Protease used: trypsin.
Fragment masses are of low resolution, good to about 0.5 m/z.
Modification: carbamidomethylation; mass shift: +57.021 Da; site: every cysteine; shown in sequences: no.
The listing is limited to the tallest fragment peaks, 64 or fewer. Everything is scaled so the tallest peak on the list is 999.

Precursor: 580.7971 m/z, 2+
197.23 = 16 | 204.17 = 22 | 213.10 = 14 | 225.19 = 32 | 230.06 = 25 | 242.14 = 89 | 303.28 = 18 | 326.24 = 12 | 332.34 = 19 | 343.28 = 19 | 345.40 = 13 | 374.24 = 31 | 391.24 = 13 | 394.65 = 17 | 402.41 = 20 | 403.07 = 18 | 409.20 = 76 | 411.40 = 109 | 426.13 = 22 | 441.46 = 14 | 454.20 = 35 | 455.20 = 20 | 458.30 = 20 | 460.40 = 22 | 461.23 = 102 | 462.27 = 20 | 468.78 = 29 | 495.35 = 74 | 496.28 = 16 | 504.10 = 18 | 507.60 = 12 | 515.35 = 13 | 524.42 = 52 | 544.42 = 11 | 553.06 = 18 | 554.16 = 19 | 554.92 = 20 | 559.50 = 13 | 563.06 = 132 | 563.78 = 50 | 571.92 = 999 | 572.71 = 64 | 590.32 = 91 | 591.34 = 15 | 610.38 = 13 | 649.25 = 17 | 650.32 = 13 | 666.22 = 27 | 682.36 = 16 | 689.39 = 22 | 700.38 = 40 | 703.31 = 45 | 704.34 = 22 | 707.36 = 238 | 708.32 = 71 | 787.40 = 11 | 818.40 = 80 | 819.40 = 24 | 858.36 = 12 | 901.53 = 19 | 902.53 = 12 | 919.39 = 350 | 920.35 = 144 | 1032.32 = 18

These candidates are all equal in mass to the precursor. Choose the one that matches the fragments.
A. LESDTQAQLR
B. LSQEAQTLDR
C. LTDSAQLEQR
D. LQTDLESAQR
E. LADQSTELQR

Answer: D, LQTDLESAQR. Matched b and y ion counts: 1 for A, 5 for B, 3 for C, 15 for D and 4 for E.

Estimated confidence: 99%
Fragment matches: 571.92: precursor-H2O++, 919.39: y8+, 920.35: y8+ 13C, 461.23: y4+, 590.32: y5+, 242.14: b2+, 818.40: y7+, 524.42: y9++, 703.31: y6+, 700.38: b6+, 225.19: b2-NH3+, 374.24: y3+, 819.40: y7+ 13C, 704.34: y6+ 13C, 460.40: y8++, 462.27: y4+ 13C, 591.34: y5+ 13C